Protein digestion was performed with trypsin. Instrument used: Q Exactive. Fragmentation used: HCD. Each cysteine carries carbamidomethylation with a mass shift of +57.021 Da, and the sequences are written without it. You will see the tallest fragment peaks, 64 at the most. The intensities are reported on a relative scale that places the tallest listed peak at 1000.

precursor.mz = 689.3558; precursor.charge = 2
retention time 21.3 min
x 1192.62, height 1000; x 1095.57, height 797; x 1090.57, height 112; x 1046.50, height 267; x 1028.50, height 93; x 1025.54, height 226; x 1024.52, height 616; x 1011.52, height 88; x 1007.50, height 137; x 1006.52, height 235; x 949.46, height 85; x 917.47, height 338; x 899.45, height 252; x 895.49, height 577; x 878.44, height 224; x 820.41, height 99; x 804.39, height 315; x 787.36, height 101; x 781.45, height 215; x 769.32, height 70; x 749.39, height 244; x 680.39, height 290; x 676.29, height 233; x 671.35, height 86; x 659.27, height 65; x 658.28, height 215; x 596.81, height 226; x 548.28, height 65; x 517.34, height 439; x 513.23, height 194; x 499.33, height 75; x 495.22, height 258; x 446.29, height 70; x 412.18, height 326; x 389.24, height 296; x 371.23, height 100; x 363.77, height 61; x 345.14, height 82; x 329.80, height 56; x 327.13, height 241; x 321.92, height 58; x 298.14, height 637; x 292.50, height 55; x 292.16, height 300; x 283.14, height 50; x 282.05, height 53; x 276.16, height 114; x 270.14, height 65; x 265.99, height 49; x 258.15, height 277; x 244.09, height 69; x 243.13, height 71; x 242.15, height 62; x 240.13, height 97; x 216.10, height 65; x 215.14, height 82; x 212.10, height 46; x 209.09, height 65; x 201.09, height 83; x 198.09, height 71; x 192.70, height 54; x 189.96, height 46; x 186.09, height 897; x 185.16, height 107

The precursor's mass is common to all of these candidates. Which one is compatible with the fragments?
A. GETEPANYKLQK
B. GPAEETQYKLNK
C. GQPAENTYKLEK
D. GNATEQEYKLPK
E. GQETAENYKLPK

Result: C, GQPAENTYKLEK.

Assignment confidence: almost certain, 99%
Ion assignments: 276.16 y2, 389.24 y3, 517.34 y4, 680.39 y5, 781.45 y6, 895.49 y7, 1024.52 y8, 1095.57 y9, 548.28 y9^2, 1192.62 y10, 596.81 y10^2, 186.09 b2, 283.14 b3, 258.15 y2-18, 371.23 y3-18, 499.33 y4-18, 1006.52 y8-18, 1007.50 y8-17, 198.09 internal NT-18, 201.09 internal AE, 215.14 internal LE-28, 216.10 internal NT, 243.13 internal LE, 244.09 internal EN, 292.16 internal YK, 298.14 internal PAE, 327.13 internal ENT-18, 345.14 internal ENT, 412.18 internal PAEN, 676.29 internal PAENTY